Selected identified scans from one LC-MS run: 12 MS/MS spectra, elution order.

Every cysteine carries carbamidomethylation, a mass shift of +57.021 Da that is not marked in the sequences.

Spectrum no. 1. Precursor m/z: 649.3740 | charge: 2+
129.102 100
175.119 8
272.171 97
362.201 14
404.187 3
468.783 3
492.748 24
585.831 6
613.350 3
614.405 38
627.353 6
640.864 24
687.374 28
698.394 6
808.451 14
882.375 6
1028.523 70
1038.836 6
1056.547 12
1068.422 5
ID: KLNMLAHKNTK (0.85) or KINMLAHKNTK (0.15)
These differ only by I and L, which have the same mass.
PTMs: none; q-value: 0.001
Assigned peaks for the first candidate: 129.102 -> y_1-H2O, 640.864 -> p-NH3^2, 362.201 -> y_3, 808.451 -> b_7, 1056.547 -> y_9, 698.394 -> y_6, 627.353 -> y_5, 468.783 -> b_8^2

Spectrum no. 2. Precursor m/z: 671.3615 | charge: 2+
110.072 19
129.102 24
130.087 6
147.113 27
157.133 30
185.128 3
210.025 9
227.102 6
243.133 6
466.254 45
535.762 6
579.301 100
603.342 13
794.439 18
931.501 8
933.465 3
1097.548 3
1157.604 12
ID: ALPEHGFTVTAAK (0.90)
PTMs: none; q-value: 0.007
Assigned peaks: 579.301 -> y_11^2, 466.254 -> y_9^2, 157.133 -> a_2, 147.113 -> y_1, 129.102 -> y_1-H2O, 110.072 -> H immonium, 794.439 -> y_8, 1157.604 -> y_11, 931.501 -> y_9, 130.087 -> y_1-NH3, 227.102 -> internal PE, 185.128 -> b_2

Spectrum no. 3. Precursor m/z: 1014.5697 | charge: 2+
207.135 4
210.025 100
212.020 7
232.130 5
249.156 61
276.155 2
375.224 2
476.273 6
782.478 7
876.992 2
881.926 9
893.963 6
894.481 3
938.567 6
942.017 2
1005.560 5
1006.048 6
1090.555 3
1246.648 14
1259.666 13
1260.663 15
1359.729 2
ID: KIVAEQLGVKEEEVTVEK (0.90)
PTMs: none; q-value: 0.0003
Assigned peaks: 1246.648 -> y_11, 782.478 -> b_7, 1006.048 -> p-NH3^2, 893.963 -> y_16^2, 938.567 -> b_9, 476.273 -> y_4, 1005.560 -> p-H2O^2, 1090.555 -> y_9, 375.224 -> y_3, 276.155 -> y_2, 1359.729 -> y_12, 942.017 -> y_17-NH3^2, 876.992 -> b_16^2

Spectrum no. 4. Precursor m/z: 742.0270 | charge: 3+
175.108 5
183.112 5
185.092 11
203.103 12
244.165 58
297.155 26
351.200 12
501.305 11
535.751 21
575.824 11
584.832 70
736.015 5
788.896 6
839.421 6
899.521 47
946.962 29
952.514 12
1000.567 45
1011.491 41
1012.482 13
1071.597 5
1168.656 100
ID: TTESQTHREMASGLSSAVGFK (0.90)
PTMs: none; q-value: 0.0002
Assigned peaks: 1011.491 -> y_19^2, 946.962 -> y_18^2, 535.751 -> b_9^2, 952.514 -> y_10, 203.103 -> b_2, 351.200 -> y_3, 185.092 -> b_2-H2O, 839.421 -> y_16^2, 788.896 -> y_15^2, 175.108 -> a_2, 736.015 -> p-H2O^3
Further peaks fit a co-eluting peptide: VTNPATGEVIGTVPK, 2+, precursor 741.91. Ions: 244.165 -> y_2, 501.305 -> y_5, 899.521 -> y_9, 1000.567 -> y_10, 1071.597 -> y_11, 1168.656 -> y_12

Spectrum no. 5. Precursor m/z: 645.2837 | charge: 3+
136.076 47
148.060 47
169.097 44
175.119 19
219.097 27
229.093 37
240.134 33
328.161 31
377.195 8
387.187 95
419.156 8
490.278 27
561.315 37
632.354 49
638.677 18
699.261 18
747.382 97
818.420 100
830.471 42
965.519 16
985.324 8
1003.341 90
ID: HTSEDECSGLADAALMAR (0.99)
PTMs: only the fixed ones; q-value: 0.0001
Assigned peaks: 818.420 -> y_8, 747.382 -> y_7, 1003.341 -> b_9, 632.354 -> y_6, 561.315 -> y_5, 490.278 -> y_4, 175.119 -> y_1, 699.261 -> b_6, 985.324 -> b_9-H2O, 377.195 -> y_3

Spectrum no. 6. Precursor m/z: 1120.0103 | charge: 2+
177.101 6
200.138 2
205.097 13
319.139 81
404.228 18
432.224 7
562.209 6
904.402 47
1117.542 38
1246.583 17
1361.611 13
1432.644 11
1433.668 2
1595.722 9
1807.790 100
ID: GFNIPDYADEPATAEEKESR (0.90)
PTMs: none; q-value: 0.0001
Assigned peaks: 1807.790 -> y_16, 319.139 -> b_3, 904.402 -> y_16^2, 1117.542 -> y_10, 404.228 -> a_4, 1246.583 -> y_11, 205.097 -> b_2, 1361.611 -> y_12, 1432.644 -> y_13, 1595.722 -> y_14, 432.224 -> b_4, 562.209 -> internal PDYAD, 177.101 -> a_2

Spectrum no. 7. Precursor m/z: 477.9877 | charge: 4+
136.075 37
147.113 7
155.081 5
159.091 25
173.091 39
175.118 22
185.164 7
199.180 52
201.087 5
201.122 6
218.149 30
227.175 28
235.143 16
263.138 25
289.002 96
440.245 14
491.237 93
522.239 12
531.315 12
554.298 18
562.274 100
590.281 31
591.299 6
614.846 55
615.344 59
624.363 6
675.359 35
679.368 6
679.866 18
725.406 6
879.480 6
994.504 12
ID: VYMQPASEGTGIIAGGAMR (0.90)
PTMs: none; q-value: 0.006
Assigned peaks: 562.274 -> y_6, 491.237 -> y_5, 136.075 -> Y immonium, 675.359 -> y_7, 263.138 -> b_2, 175.118 -> y_1, 235.143 -> a_2, 522.239 -> b_4

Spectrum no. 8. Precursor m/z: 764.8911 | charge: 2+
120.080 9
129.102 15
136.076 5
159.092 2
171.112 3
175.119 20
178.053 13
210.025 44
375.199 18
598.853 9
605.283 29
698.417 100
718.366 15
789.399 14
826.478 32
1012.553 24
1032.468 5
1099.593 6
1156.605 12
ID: LGSDGSWQPLLAER (0.99)
PTMs: none; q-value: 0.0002
Assigned peaks: 698.417 -> y_6, 826.478 -> y_7, 1012.553 -> y_8, 175.119 -> y_1, 375.199 -> y_3, 1156.605 -> y_10, 1099.593 -> y_9, 171.112 -> b_2, 159.092 -> W immonium

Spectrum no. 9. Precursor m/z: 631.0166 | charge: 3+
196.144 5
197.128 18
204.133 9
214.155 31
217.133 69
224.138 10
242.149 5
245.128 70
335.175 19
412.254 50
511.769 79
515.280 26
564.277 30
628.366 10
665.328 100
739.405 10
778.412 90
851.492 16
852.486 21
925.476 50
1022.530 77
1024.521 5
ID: QLIDKTGIPFITTQMGK (0.99)
PTMs: none; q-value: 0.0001
Assigned peaks: 665.328 -> y_6, 778.412 -> y_7, 511.769 -> y_9^2, 1022.530 -> y_9, 245.128 -> internal PF, 217.133 -> internal PF-CO, 925.476 -> y_8, 214.155 -> a_2, 564.277 -> y_5, 852.486 -> b_8-NH3, 335.175 -> y_3, 851.492 -> b_8-H2O, 224.138 -> b_2-H2O, 739.405 -> b_7-NH3, 204.133 -> y_2, 242.149 -> b_2

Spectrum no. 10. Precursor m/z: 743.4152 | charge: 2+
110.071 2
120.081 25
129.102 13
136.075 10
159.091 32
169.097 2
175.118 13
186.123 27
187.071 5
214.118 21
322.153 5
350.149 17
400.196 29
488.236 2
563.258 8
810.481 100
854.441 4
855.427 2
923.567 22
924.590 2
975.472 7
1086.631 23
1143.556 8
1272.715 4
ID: NVWYLPSVPALAR (0.90)
PTMs: none; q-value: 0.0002
Assigned peaks: 810.481 -> y_8, 159.091 -> W immonium, 400.196 -> b_3, 186.123 -> a_2, 1086.631 -> y_10, 923.567 -> y_9, 214.118 -> b_2, 350.149 -> internal WY, 175.118 -> y_1, 136.075 -> Y immonium, 563.258 -> b_4, 322.153 -> internal WY-CO, 1272.715 -> y_11, 169.097 -> internal PA

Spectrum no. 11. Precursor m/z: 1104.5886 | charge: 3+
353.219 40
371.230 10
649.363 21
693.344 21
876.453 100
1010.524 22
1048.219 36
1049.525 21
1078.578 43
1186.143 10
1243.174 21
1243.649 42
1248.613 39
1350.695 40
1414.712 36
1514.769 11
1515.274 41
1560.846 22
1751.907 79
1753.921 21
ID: AVISLEDVDTIYKIPGVLHAQGLDDFVVER (0.90)
PTMs: none; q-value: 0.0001
Assigned peaks: 876.453 -> y_16^2, 1751.907 -> y_16, 1078.578 -> y_19^2, 353.219 -> b_4-H2O, 1248.613 -> y_11, 1414.712 -> y_25^2, 1560.846 -> b_14, 1243.174 -> y_22^2, 649.363 -> y_5, 1049.525 -> y_9, 693.344 -> y_12^2, 1514.769 -> y_27^2, 371.230 -> b_4

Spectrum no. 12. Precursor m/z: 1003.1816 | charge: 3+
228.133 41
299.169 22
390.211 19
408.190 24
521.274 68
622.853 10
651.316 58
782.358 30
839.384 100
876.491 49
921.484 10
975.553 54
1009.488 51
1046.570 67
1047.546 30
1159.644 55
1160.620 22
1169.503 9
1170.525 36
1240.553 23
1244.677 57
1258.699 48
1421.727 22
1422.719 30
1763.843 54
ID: AILDGVSKDFIVMSGDDPTAVELILM[Oxidation]GGK (0.90)
PTMs: oxidation on M26; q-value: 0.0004
Assigned peaks: 521.274 -> y_5, 1046.570 -> b_10, 1244.677 -> y_12, 1159.644 -> b_11, 975.553 -> y_9, 1763.843 -> b_17, 876.491 -> y_8, 1258.699 -> b_12, 1422.719 -> b_28-NH3^2, 408.190 -> y_4, 622.853 -> y_12^2

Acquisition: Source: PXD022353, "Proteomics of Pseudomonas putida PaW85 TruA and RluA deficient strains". The origin of the sample is Pseudomonas putida KT2440. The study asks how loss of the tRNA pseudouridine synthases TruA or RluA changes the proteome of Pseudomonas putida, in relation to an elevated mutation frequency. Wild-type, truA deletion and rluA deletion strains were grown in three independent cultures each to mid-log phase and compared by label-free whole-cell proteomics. Sample details: strain: PaW85 (KT2440 isogenic); material: whole cells; genotype: rluA deletion; medium: M9 glucose + casamino acids; time: mid-log phase. Digestion: trypsin. Mass spectrometer: LTQ Orbitrap XL.